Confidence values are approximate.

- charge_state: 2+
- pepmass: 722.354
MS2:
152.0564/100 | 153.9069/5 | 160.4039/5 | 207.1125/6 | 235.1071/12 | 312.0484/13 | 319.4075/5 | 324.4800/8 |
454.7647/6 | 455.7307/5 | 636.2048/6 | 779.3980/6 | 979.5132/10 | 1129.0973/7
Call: YATETVEIEFNK
Chance of being right: 0.90
PTMs: none; Share of listed intensity explained: 18%; Backbone bonds with an ion: 3 of 11; Protein match: Kinetochore-associated protein rod-1 (rod-1, Q20849); Taxon: Caenorhabditis elegans; Observed mass: 1442.693 Da; Residues the ladder does not order: Y1-A2, T3-E4, T5-V6, E7-K12
Fragment ions:
779.3980 → y6+
979.5132 → y8+
235.1071 → b2+
207.1125 → a2+

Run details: The origin of the sample is Caenorhabditis elegans. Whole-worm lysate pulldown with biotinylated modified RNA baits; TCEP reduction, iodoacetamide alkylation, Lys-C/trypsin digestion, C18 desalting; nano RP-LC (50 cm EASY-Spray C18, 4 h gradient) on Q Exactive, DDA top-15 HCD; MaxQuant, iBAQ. Sample details: material: whole worm lysate, RNA bait pulldown; time: gravid adult; medium: NGM plates with E. coli HB101. The proteins underwent trypsin digestion. The peptides were measured on Q Exactive. Note that fragments of known charge are reported as if singly charged.